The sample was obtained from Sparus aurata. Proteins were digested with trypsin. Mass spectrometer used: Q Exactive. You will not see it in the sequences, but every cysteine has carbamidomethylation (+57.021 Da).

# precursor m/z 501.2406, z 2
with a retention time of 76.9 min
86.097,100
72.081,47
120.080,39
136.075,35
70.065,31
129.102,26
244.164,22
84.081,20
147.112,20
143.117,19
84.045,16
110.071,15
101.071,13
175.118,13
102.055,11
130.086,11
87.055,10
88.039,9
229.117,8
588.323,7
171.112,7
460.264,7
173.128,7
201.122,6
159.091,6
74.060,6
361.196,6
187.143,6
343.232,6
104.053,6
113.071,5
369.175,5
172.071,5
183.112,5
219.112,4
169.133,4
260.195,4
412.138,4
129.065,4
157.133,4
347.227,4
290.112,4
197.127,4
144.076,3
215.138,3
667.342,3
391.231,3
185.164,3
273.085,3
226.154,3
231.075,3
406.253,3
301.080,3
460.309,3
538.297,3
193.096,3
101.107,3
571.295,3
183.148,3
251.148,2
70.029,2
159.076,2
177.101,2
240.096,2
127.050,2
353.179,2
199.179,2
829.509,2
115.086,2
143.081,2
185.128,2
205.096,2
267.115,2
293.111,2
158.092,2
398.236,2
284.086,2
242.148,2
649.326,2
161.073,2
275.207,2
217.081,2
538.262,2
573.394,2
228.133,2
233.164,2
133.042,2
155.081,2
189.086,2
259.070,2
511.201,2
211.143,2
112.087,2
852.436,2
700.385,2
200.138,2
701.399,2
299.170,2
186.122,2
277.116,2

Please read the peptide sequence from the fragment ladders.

A neutral mass of 1000.467 Da follows from the precursor at m/z 501.2406 with charge 2+.

y series read C-terminus first; origin at water plus a proton (19.018):
y1 147.112: +128.094 = K
y2 244.164: +97.052 = P
y3 391.231: +147.067 = F
y4 538.297: +147.066 = F
y5 667.342: +129.045 = E
End of the y ladder to MH+: 334.13 = unidentified residues

That gives [334.13 Da]EFFPK; these steps do not settle the rest.

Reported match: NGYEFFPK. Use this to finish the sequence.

334.13 = NGY (calculated 334.128)
Whole peptide: calculated 1000.465 Da, measured 1000.467.

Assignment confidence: confident, 99%
Annotated peaks: 70.065 -> P immonium, 84.045 -> E-H2O immonium, 84.081 -> K-NH3 immonium, 87.055 -> a1, 101.107 -> K immonium, 102.055 -> E immonium, 120.080 -> F immonium, 129.102 -> y1-H2O, 130.086 -> y1-NH3, 136.075 -> Y immonium, 144.076 -> a2, 147.112 -> y1, 172.071 -> b2, 226.154 -> y2-H2O, 244.164 -> y2, 391.231 -> y3, 538.297 -> y4, 649.326 -> y5-H2O, 667.342 -> y5
Likely also present: AVQQLLSLK (2+, m/z 500.31): 171.112 -> b2, 260.195 -> y2, 299.170 -> b3, 347.227 -> y3, 460.309 -> y4, 573.394 -> y5, 829.509 -> y7